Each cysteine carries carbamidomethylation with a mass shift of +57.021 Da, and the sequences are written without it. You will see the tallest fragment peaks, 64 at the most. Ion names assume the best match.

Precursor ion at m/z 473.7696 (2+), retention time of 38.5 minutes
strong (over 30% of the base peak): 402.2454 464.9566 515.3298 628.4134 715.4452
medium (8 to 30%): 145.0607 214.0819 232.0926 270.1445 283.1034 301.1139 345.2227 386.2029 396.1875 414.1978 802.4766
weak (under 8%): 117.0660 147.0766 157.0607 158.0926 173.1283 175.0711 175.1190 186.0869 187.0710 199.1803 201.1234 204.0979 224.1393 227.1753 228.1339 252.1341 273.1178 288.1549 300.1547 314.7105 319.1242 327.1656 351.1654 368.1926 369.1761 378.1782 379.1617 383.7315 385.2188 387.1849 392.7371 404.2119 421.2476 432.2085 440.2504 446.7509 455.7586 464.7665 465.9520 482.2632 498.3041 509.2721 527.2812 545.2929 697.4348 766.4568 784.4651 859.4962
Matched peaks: 515.33 = y5; 402.25 = y4; 715.45 = y7; 628.41 = y6; 802.48 = y8; 145.06 = b2; 414.20 = b5-H2O; 301.11 = b4-H2O; 270.14 = int. SSL-H2O; 232.09 = b3; 345.22 = y3; 214.08 = b3-H2O; 175.12 = y1; 432.21 = b5; 404.21 = a5; 117.07 = a2; 392.74 = y8-H2O(2+); 464.77 = precursor-H2O(2+); 859.50 = y9; 201.12 = int. SL; 385.22 = y4-NH3; 527.28 = b6-H2O; 288.15 = int. SSL; 173.13 = int. SL-CO; 157.06 = int. SS-H2O; 319.12 = b4; 199.18 = int. LL-CO; 498.30 = y5-NH3; 204.10 = a3; 175.07 = int. SS; 421.25 = y9-H2O(2+); 545.29 = b6; 314.71 = y6(2+); 784.47 = y8-H2O; 697.43 = y7-H2O; 228.13 = int. LGG; 158.09 = y1-NH3; 147.08 = int. SS-CO; 227.18 = int. LL
Putative peptide: SGSSLLGGLR, 99%
Modifications: none | Formula: C39H71N13O14 | Precursor error: +0.3 ppm | Protein match: Trafficking kinesin-binding protein 2 (TRAK2, O60296) | Precursor neutral mass: 945.525 Da | Order not fixed by the main ion series: G8-L9

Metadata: Sample origin: Homo sapiens. The fragmentation method was HCD.